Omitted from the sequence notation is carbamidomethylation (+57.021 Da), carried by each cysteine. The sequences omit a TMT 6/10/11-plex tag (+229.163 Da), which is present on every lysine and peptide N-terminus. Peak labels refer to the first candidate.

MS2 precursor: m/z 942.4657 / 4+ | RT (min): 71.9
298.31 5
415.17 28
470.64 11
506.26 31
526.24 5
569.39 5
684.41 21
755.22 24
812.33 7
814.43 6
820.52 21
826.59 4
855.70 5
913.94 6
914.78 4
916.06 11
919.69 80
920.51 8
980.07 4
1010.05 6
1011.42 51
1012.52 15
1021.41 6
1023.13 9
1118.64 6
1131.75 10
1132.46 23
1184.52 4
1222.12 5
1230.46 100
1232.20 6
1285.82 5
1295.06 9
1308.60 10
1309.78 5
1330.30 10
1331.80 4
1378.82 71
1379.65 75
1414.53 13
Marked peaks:
y9: 1021.41
y10 +Y: 1184.52
y17^2: 1010.05
y19^2 +PF: 1132.46
y19^3: 755.22
y21^2 +PV: 1230.46
y21^3: 820.52
y22^2 +E: 1295.06
y23^2 +A: 1330.30
y24^2 +P: 1378.82
y24^3: 919.69
y25^2 +A: 1414.53
b2 +GQ: 415.17
b4 +PG: 569.39
b5 +D: 684.41
b6 +Q: 812.33
b7^2 +Q: 470.64
b8 +A: 1011.42
b8^2: 506.26
b11 +PAE: 1308.60
b23^3: 916.06
b8 M+1: 1012.52
b11 M+1: 1309.78
Candidate: GQPGDQQAPAEPVPFHTQPFSHYGQALCVAFR
Estimated confidence: 0.90
Modified residues: only the fixed ones | Theoretical neutral mass: 3765.8313 Da | Precursor error: +0.6 ppm | Matched intensity: 77% | Backbone bonds with an ion: 13 of 31 | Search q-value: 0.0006 | Protein: Aminopeptidase B (Rnpep, Q8VCT3) | Observed mass: 3765.834 Da

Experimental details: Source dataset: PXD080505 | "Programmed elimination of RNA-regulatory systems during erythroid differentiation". Species in the dataset: Homo sapiens and Mus musculus. Conditions of this sample: material: sorted blood reticulocytes; method: TMT multiplexed, SPS-MS3 with FAIMS; fraction: BPRP fraction 08. The peptides result from digestion with trypsin. For these spectra the fragmentation method was CID. Fragment m/z values are accurate only to about 0.5.